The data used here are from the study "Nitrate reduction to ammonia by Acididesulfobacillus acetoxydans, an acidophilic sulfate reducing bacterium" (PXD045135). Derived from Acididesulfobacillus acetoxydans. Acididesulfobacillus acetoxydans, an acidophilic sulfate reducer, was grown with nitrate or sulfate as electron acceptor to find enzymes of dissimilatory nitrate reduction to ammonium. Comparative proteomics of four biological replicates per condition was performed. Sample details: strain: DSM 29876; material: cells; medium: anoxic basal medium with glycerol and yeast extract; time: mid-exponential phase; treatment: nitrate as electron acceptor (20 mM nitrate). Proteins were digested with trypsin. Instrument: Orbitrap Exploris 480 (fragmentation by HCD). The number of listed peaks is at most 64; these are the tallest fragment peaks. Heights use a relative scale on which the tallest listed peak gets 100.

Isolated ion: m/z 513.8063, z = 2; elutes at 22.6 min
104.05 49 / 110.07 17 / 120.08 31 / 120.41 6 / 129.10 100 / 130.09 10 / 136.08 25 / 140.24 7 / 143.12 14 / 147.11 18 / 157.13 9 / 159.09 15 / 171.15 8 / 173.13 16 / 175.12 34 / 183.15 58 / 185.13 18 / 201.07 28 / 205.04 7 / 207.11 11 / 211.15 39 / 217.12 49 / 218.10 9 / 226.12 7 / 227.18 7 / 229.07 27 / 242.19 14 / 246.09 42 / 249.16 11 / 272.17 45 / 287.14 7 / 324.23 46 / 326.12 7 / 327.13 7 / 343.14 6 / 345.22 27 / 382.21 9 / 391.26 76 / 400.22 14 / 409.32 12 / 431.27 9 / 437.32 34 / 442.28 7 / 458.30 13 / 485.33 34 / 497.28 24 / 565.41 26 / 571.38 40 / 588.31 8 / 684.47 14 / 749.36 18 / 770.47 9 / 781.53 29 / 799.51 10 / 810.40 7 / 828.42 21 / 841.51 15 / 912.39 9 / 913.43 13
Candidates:
1) MNPILLKPT, probability 99%
Elemental formula: C47H83N11O12S
Calculated monoisotopic mass: 1025.5943 Da
Matched intensity: 39%
Cleavages seen: 6 of 8
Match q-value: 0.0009
Protein match: Cobyric acid synthase (cobQ, A0A8S0W8L8)
Species: Acididesulfobacillus acetoxydans
Termini: one end was not made by the enzyme
Stretches of unproven order: M1-N2, P8-T9
Peaks accounted for:
104.05 49 [M immonium] / 110.07 17 [?] / 120.08 31 [?] / 120.41 6 [?] / 129.10 100 [?] / 130.09 10 [?] / 136.08 25 [?] / 140.24 7 [?] / 143.12 14 [?] / 147.11 18 [?] / 157.13 9 [?] / 159.09 15 [?] / 171.15 8 [?] / 173.13 16 [?] / 175.12 34 [?] / 183.15 58 [?] / 185.13 18 [?] / 201.07 28 [?] / 205.04 7 [?] / 207.11 11 [?] / 211.15 39 [?] / 217.12 49 [y2] / 218.10 9 [a2] / 226.12 7 [?] / 227.18 7 [?] / 229.07 27 [b2-NH3] / 242.19 14 [?] / 246.09 42 [b2] / 249.16 11 [?] / 272.17 45 [?] / 287.14 7 [?] / 324.23 46 [internal PIL] / 326.12 7 [b3-NH3] / 327.13 7 [?] / 343.14 6 [b3] / 345.22 27 [y3] / 382.21 9 [?] / 391.26 76 [y7 2+] / 400.22 14 [?] / 409.32 12 [?] / 431.27 9 [?] / 437.32 34 [internal PILL] / 442.28 7 [?] / 458.30 13 [y4] / 485.33 34 [?] / 497.28 24 [?] / 565.41 26 [internal PILLK] / 571.38 40 [y5] / 588.31 8 [?] / 684.47 14 [y6] / 749.36 18 [?] / 770.47 9 [?] / 781.53 29 [y7] / 799.51 10 [?] / 810.40 7 [?] / 828.42 21 [?] / 841.51 15 [?] / 912.39 9 [?] / 913.43 13 [?]